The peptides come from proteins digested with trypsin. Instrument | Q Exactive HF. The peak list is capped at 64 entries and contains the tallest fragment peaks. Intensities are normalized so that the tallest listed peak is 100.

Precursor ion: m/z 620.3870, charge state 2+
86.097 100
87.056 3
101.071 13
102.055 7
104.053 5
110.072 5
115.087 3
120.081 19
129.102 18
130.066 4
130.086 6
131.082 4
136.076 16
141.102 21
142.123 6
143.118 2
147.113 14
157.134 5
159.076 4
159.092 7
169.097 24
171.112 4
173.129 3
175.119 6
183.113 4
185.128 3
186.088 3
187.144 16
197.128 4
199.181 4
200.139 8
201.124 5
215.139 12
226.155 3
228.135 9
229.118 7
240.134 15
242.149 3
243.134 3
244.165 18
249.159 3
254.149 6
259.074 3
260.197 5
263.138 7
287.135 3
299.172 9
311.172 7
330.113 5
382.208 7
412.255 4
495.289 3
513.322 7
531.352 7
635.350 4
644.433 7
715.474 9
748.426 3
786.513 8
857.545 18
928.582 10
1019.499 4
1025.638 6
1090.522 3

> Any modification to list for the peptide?
Modifications to report: none.

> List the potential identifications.
1. ITPAAAALGTLLK	0.99

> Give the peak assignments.
86.097 (immonium L/I), 129.102 (y1-H2O), 130.086 (y1-NH3), 131.082 (GT-CO internal), 141.102 (PA-CO internal), 143.118 (LG-CO internal), 147.113 (y1), 157.134 (AL-CO internal), 159.076 (GT internal), 169.097 (PA internal), 171.112 (LG internal), 185.128 (AL internal), 187.144 (a2), 197.128 (b2-H2O), 215.139 (b2), 240.134 (PAA internal), 242.149 (ALG internal), 260.197 (y2), 311.172 (PAAA internal), 382.208 (PAAAA internal), 495.289 (PAAAAL internal), 513.322 (y11++), 531.352 (y5), 644.433 (y6), 715.474 (y7), 786.513 (y8), 857.545 (y9), 928.582 (y10), 1025.638 (y11)

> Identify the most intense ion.
The signal at m/z 86.097 is annotated immonium L/I: the immonium ion of leucine or isoleucine.

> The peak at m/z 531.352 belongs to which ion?
m/z 531.352 is due to y5, that is, the last 5 residues (GTLLK), charge 1+.

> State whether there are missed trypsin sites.
None were missed.

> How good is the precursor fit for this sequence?
Theory gives m/z 620.3872; the error is then -0.3 ppm.